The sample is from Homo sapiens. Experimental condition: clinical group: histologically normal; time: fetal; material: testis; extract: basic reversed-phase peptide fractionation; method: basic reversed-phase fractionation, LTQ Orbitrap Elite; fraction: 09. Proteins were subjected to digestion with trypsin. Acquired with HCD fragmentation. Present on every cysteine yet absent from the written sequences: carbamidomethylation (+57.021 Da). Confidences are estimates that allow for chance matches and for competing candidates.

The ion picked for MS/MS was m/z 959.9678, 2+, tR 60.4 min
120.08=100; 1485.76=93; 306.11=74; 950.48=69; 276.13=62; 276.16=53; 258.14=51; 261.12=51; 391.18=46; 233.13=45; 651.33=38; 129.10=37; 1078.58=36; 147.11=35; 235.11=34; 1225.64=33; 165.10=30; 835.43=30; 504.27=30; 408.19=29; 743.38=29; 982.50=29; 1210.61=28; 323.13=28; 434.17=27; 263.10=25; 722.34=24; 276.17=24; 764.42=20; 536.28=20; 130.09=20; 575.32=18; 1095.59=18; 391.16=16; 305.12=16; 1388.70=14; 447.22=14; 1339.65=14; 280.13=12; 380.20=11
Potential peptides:
- (carb)-DFQPYFKGEIFLDEK - 99%
Calculated monoisotopic mass: 1917.9149 Da
Cleavages seen: 12 of 14
Source protein: Peroxiredoxin-like 2A (PRXL2A, Q9BRX8)
Species: Homo sapiens
Peak assignments: 120.08 [immonium F]; 129.10 [y1-H2O]; 130.09 [y1-NH3]; 147.11 [y1]; 233.13 [int PY-CO]; 258.14 [y2-H2O]; 261.12 [int PY]; 276.13 [int FQ]; 276.16 [y2]; 276.17 [int FK]; 306.11 [b2]; 391.18 [y3]; 408.19 [int PYF]; 434.17 [b3]; 447.22 [int GEIF]; 504.27 [y4]; 536.28 [int PYFK]; 651.33 [y5]; 743.38 [y12++]; 764.42 [y6]; 950.48 [y8]; 1078.58 [y9]; 1225.64 [y10]; 1388.70 [y11]; 1485.76 [y12]